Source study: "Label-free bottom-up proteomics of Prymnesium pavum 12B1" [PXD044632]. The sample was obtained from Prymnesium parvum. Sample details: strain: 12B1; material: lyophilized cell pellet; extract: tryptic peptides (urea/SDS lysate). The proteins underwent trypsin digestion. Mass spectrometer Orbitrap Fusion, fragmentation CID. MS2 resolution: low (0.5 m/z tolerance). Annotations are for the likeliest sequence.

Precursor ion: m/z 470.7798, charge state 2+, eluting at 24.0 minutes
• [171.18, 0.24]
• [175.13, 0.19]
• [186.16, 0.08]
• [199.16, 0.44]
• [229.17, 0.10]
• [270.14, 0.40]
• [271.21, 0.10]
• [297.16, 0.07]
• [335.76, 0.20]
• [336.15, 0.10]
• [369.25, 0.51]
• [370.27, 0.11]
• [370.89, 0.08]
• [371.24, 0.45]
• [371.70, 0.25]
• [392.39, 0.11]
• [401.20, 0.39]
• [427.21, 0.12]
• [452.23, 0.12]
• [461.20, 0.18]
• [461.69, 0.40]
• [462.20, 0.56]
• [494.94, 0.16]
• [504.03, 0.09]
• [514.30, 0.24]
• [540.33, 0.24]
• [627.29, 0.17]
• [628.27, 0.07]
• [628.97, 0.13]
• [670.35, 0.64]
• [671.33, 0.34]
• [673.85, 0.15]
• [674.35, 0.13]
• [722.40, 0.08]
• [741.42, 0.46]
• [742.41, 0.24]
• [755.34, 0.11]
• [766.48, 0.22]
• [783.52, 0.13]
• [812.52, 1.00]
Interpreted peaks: y1 at 175.13; y3 at 401.20; y4 at 514.30; y5 at 627.29; y7 at 755.34; y8 at 812.52; b2 at 186.16; b5 at 427.21; b6 at 540.33; b8 at 766.48; b4-NH3 at 297.16; p-H2O++ at 462.20; y5 isotope at 628.27
Rank 1: KGGALLPER
Match probability: 99%
Lower-ranked matches: none
PTMs: none
Calculated monoisotopic mass: 939.5502 Da
Precursor mass error: -5.4 ppm
Share of listed intensity explained: 35%
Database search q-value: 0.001
Precursor neutral mass: 939.545 Da
Residues the ladder does not order: G3-A4, P7-E8